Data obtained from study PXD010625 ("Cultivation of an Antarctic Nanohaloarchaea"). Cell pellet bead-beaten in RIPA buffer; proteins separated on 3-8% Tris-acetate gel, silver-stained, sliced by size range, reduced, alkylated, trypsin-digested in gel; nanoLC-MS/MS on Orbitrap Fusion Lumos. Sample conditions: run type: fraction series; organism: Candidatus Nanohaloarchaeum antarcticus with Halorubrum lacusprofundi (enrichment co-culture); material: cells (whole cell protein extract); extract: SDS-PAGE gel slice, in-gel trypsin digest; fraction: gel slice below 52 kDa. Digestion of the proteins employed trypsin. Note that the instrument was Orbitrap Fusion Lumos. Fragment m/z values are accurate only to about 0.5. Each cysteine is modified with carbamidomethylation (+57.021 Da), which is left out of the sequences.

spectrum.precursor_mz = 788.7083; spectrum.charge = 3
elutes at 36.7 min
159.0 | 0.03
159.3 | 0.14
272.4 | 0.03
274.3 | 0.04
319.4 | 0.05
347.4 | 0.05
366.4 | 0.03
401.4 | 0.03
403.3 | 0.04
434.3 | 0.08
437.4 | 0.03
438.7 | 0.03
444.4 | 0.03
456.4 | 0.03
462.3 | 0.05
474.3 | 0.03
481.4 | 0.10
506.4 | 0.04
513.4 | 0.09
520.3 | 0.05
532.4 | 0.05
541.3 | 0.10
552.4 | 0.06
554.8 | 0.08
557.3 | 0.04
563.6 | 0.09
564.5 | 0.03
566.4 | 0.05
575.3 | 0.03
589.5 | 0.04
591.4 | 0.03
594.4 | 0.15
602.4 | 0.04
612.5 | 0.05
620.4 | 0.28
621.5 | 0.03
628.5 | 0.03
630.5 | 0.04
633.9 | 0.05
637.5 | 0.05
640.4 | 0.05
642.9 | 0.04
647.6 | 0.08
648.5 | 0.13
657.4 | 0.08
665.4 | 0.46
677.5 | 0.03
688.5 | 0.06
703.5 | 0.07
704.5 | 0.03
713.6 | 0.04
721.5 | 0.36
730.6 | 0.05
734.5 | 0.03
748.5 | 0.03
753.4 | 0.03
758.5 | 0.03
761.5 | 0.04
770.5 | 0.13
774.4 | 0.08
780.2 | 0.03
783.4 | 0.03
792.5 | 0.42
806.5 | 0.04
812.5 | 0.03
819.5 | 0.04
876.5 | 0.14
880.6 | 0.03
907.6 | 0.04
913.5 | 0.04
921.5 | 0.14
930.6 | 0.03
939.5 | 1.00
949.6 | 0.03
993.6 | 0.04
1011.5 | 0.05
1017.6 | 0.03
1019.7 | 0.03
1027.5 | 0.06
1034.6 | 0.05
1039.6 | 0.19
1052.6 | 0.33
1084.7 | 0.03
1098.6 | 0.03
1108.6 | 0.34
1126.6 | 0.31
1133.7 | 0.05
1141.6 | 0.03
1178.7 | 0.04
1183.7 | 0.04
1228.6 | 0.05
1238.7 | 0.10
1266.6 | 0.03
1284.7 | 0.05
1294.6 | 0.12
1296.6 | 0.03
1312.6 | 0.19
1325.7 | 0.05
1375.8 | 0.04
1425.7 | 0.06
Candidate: LDHDIAPGGYSWIFATGEDTAK
Confidence: secure, 99%
Mods: none | Molecular formula: C107H154N26O35 | Error: -1.7 ppm | Matched intensity: 59% | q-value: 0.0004 | Precursor neutral mass: 2363.103 Da | Order not shown by the fragments: L1-D4, P7-G8, G17-E18, T20-K22
Annotation: 159.3 -> W immonium | 319.4 -> y3 | 434.3 -> y4 | 481.4 -> b4 | 563.6 -> y5 or b11++ | 594.4 -> b5 | 620.4 -> y6 | 621.5 -> y6 isotope | 665.4 -> b6 | 713.6 -> b13++ | 721.5 -> y7 | 774.4 -> y8-H2O | 792.5 -> y8 | 819.5 -> b8 | 876.5 -> b9 | 921.5 -> y9-H2O | 939.5 -> y9 | 1034.6 -> y10-H2O | 1039.6 -> b10 | 1052.6 -> y10 | 1108.6 -> b11-H2O | 1238.7 -> y11 | 1294.6 -> b12-H2O | 1312.6 -> b12 | 1325.7 -> y12 | 1425.7 -> b13